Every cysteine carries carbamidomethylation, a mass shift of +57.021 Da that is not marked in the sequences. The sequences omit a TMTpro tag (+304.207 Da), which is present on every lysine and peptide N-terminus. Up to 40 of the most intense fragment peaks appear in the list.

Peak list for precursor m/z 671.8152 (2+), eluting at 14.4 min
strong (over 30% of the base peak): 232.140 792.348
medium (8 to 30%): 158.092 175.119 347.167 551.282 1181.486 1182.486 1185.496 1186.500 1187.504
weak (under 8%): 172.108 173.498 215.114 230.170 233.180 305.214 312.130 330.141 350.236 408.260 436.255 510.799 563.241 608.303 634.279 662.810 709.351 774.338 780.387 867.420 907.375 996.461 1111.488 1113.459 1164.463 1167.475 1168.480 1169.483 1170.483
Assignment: MDGTASEDGR
Match probability: 99%
Alternative assignments: none close
PTMs: only the fixed ones
Monoisotopic mass: 1341.6155 Da
Matched intensity: 66%
Cleavages seen: 9 of 9
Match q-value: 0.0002
Neutral mass: 1341.616 Da
Residues the ladder does not order: none
Ion assignments: y1-NH3 = 158.092; y1 = 175.119; y2-NH3 = 215.114; y2 = 232.140; whole tag = 305.214; y3-NH3 = 330.141; y3 = 347.167; a1 = 408.260; b1 = 436.255; b2 = 551.282; y5 = 563.241; b3 = 608.303; y6 = 634.279; p-H2O(2+) = 662.810; b4 = 709.351; y8-H2O = 774.338; b5 = 780.387; y8 = 792.348; b6 = 867.420; y9 = 907.375; b7 = 996.461; b8 = 1111.488

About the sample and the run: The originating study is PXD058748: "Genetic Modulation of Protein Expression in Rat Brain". Organism of origin: Rattus norvegicus. The sample: material: whole brain. The digest was prepared with trypsin. Measured on Orbitrap Fusion (HCD).